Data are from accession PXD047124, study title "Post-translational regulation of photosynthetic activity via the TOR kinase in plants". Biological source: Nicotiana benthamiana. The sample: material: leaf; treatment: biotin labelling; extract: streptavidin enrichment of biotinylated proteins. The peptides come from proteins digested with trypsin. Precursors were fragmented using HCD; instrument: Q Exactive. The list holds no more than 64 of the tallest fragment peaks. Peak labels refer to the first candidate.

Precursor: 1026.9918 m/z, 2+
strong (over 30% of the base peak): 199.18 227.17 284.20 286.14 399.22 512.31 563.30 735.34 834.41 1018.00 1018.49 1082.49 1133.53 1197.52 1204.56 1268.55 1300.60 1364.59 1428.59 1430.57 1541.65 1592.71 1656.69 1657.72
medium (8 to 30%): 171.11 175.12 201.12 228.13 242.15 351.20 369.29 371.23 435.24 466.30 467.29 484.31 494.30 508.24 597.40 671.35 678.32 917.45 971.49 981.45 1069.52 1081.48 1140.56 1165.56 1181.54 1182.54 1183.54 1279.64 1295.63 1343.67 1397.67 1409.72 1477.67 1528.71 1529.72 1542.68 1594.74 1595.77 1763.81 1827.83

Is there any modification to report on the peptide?
Yes. To report: carbamidomethylation on C7, oxidation on M11 and oxidation on M16.

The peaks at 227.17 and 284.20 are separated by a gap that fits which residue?
It works out to 57.03, which fits glycine (G) (residue mass 57.02).

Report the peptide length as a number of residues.
Residues: 18.

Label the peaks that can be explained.
| m/z | ion |
|---|---|
| 175.12 | y_1 +R |
| 435.24 | y_3 +M[Oxidation]I |
| 563.30 | y_4 +Q |
| 678.32 | y_5 +D |
| 735.34 | y_6 +G |
| 834.41 | y_7 +V |
| 981.45 | y_8 +M[Oxidation] |
| 1082.49 | y_9 +T |
| 1197.52 | y_10 +D |
| 1268.55 | y_11 +A |
| 1428.59 | y_12 +C[Carbamidomethyl] |
| 1541.65 | y_13 +I |
| 1656.69 | y_14 +D |
| 227.17 | b_2 +IL |
| 284.20 | b_3 +G |
| 512.31 | b_5 +LD |
| 971.49 | b_9 |
| 671.35 | y_6-64 |
| 917.45 | y_8-64 |
| 1018.49 | y_9-64 |
| 1133.53 | y_10-64 |
| 1204.56 | y_11-64 |
| 1364.59 | y_12-64 |
| 1477.67 | y_13-64 |
| 1592.71 | y_14-64 |
| 494.30 | b_5-18 |
| 199.18 | a_2 |
| 484.31 | a_5 |
| 171.11 | int LG |
| 286.14 | int GLD |
| 399.22 | int LGLD |

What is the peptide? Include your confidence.
ILGLDIC[Carbamidomethyl]ADTM[Oxidation]VGDQM[Oxidation]IR
Confidence in the match: high